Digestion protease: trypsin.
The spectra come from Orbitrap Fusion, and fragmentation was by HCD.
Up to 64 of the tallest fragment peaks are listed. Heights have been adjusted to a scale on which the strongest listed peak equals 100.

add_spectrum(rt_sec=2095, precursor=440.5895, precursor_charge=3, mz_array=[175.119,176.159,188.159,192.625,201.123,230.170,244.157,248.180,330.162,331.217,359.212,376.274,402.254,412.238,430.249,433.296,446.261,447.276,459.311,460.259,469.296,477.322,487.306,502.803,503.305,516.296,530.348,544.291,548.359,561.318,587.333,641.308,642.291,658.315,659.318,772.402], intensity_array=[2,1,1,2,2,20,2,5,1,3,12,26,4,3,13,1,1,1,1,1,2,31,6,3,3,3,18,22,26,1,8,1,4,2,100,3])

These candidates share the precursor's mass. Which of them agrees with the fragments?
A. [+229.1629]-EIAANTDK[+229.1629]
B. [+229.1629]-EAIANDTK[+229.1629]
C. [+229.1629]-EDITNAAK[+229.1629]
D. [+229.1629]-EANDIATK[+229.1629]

[+229.1629]-EANDIATK[+229.1629], choice D. The counts of b and y ions that match are 2 for A, 4 for B, 3 for C and 8 for D.

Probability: 0.99
Peak annotations: 659.318 b4, 477.322 y2, 376.274 y1, 548.359 y3, 544.291 b3, 230.170 tag ion, 530.348 y3-H2O, 430.249 b2, 359.212 b1, 642.291 b4-NH3, 402.254 a2, 331.217 a1, 516.296 a3, 772.402 b5, 412.238 b2-H2O, 641.308 b4-H2O, 459.311 y2-H2O